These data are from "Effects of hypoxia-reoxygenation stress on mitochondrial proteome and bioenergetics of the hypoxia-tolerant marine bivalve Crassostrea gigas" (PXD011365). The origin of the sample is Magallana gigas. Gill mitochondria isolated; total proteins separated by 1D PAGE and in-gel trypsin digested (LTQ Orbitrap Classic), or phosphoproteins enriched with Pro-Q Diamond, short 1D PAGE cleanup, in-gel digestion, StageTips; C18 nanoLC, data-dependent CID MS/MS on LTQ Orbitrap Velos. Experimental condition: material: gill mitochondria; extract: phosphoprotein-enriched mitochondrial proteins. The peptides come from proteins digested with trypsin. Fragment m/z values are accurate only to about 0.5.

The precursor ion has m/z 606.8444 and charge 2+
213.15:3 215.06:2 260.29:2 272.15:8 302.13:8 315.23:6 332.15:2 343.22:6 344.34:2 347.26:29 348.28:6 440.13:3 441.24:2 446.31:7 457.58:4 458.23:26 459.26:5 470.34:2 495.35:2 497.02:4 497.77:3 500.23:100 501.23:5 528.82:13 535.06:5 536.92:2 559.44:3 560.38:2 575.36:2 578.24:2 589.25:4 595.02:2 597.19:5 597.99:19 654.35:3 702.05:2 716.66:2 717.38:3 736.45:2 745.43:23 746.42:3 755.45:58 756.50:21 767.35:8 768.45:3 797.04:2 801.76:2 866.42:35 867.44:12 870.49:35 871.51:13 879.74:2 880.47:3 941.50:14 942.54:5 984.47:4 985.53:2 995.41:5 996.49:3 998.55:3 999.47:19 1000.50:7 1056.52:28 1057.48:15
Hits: {"GVDADPVLVSLK": "99%"}
Mods: none
Calculated monoisotopic mass: 1211.6762 Da
Mass error: -1.6 ppm
Matched intensity: 59%
Backbone bonds with an ion: 8 of 11
Order not shown by the fragments: G1-V2, P6-V7, L11-K12
Identified fragments: y2 = 260.29, y3 = 347.26, y4 = 446.31, y5 = 559.44, y7 = 755.45, y8 = 870.49, y9 = 941.50, y10 = 1056.52, y10++ = 528.82, b3 = 272.15, b4 = 343.22, b5 = 458.23, b7 = 654.35, b8 = 767.35, b9 = 866.42, b5-H2O = 440.13, precursor-H2O++ = 597.99, b5 M+1 = 459.26, y7 M+1 = 756.50, b8 M+1 = 768.45, b9 M+1 = 867.44, y8 M+1 = 871.51, y9 M+1 = 942.54, y10 M+1 = 1057.48